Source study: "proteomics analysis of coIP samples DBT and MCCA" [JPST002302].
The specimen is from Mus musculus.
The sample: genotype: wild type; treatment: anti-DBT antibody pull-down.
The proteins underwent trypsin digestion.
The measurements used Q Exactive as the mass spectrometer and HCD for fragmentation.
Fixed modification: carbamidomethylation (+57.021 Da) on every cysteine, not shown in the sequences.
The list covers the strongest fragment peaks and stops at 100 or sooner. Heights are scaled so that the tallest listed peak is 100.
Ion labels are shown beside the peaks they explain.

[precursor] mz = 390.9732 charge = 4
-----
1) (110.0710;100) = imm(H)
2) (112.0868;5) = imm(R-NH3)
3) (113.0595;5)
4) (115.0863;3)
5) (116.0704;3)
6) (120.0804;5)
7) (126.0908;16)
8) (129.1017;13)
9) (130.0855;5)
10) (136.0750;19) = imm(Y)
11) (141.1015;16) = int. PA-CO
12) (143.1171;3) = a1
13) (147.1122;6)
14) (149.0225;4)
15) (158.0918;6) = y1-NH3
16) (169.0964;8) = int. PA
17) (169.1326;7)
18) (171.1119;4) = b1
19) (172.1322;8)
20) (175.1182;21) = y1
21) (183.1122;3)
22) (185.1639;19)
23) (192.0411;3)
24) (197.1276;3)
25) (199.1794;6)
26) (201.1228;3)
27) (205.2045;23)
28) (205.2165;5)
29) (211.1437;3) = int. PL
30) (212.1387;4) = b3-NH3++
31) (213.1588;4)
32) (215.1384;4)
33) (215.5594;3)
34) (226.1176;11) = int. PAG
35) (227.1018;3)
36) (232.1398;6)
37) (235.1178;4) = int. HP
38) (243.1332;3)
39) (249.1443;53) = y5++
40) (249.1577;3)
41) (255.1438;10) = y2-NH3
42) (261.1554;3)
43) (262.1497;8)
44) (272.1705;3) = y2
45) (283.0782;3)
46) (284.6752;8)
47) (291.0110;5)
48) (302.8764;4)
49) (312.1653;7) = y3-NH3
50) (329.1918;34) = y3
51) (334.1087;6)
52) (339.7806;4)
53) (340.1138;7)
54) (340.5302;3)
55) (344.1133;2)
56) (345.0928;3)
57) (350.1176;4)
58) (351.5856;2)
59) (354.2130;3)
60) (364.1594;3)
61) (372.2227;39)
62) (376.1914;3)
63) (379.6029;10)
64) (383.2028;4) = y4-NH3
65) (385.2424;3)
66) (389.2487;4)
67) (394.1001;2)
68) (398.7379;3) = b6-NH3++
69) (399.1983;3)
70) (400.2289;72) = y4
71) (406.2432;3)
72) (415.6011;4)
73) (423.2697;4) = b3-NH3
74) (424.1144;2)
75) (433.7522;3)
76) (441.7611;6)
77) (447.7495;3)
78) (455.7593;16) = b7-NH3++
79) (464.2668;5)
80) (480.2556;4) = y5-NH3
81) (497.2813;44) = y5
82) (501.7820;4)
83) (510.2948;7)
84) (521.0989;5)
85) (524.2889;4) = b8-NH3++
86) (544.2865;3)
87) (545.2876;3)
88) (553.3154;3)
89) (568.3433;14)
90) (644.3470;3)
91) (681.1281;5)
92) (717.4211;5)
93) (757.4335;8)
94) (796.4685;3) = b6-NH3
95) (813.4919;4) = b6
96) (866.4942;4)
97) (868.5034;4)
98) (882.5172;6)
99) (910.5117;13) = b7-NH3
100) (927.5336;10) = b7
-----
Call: [+42.0106]-KLRPLYNHPAGPR [80%]